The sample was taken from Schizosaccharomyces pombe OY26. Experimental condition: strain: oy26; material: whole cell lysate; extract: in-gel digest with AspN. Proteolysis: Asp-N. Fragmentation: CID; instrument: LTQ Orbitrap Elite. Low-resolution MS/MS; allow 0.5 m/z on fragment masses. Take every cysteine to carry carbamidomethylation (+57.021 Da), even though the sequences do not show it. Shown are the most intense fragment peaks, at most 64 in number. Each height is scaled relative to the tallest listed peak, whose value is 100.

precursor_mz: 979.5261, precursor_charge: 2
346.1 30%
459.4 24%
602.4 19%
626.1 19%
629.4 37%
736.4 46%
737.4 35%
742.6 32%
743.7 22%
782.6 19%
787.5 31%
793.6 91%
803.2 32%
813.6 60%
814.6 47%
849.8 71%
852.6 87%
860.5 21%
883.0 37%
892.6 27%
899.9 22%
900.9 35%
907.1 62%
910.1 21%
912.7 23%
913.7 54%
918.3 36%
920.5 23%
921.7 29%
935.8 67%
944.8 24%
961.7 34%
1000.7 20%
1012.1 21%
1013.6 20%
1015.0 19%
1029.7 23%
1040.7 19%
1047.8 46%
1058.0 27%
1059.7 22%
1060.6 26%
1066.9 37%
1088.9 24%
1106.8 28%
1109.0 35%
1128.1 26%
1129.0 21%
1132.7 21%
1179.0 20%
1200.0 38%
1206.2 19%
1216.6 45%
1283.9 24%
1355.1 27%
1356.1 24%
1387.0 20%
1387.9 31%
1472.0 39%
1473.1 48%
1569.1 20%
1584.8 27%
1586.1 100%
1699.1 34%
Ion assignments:
1216.6  y12+
1387.0  y14+
346.1  b3+
459.4  b4+
629.4  b6+
742.6  b7+
813.6  b8+
912.7  b9+
1059.7  b10+
1472.0  b14+
1584.8  b15+
What it could be:
- (+26)-DFGLIGLAVM(ox)GQNLILNGA (confidence 0.90)
Calculated mass: 1957.0343 Da
Matched intensity: 17%
Bonds covered: 10 of 18
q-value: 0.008
Neutral mass: 1957.038 Da
Order not fixed by the main ion series: D1-G3, G11-L14, L16-A19